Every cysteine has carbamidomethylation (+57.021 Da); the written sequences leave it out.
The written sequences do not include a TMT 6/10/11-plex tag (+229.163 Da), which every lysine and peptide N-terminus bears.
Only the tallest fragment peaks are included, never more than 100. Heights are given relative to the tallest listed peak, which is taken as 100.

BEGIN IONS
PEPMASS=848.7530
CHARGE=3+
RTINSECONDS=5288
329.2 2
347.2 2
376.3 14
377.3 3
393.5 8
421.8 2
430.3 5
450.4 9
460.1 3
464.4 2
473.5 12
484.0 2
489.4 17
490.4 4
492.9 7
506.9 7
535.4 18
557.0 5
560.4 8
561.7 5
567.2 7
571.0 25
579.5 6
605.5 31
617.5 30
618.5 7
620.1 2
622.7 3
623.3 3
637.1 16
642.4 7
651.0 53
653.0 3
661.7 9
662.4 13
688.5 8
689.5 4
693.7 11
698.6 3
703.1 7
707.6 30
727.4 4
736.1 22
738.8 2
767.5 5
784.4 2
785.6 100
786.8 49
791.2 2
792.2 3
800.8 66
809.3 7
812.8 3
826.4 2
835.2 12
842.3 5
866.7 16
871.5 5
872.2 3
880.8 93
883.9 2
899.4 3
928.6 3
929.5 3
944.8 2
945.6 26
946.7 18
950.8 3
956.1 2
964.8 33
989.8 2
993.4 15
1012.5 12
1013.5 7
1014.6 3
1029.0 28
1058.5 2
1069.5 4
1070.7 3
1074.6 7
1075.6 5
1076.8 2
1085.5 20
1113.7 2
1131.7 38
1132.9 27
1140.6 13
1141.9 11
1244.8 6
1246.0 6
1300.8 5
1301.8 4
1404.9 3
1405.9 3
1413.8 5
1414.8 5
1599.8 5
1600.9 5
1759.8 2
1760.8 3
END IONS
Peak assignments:
  785.6 y6
  880.8 b14(2+)
  800.8 b13(2+)
  651.0 b10(2+)
  1131.7 y9
  964.8 b16(2+)
  617.5 y4
  707.6 b11(2+)
  1132.9 y9 iso1
  945.6 y7
  571.0 b9(2+)
  736.1 b12(2+)
  535.4 b8(2+)
  946.7 y7 iso1
  489.4 y2
  376.3 y1
  1140.6 b9
  1012.5 b7
  473.5 y7(2+)
  450.4 b6(2+)
  560.4 y3
  688.5 y5
  393.5 y6(2+)
  506.9 b7(2+)
  618.5 y4 iso1
  1013.5 b7 iso1
  703.1 y11(2+)
  567.2 b3
  1074.6 y8
  1244.8 y10
  1075.6 y8 iso1
  1413.8 b11
  1599.8 b13
  1414.8 b11 iso1
  1300.8 b10
  430.3 b2
  1600.9 b13 iso1
  727.4 b4
  490.4 y2 iso1
  1069.5 b8
  1301.8 b10 iso1
  689.5 y5 iso1
  1404.9 y11
  899.4 b6
  1070.7 b8 iso1
  377.3 y1 iso1
  928.6 y7-17
  1405.9 y11 iso1
  1759.8 b14
Likeliest peptide: AEHCDGLGACIGECPAGALK - near certain, 99%
Formula: C100[13C]8H176N28[15N]2O34S3
Theoretical neutral mass: 2543.2336 Da
Intensity explained: 69%
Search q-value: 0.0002
Stretches of unproven order: A1-E2, D5-G6

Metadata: Species: Paratrimastix pyriformis. Proteins were cut into peptides with trypsin. The instrument was Orbitrap Fusion, and the fragmentation method was CID. Fragments were measured at unit resolution, so match them within 0.5 m/z.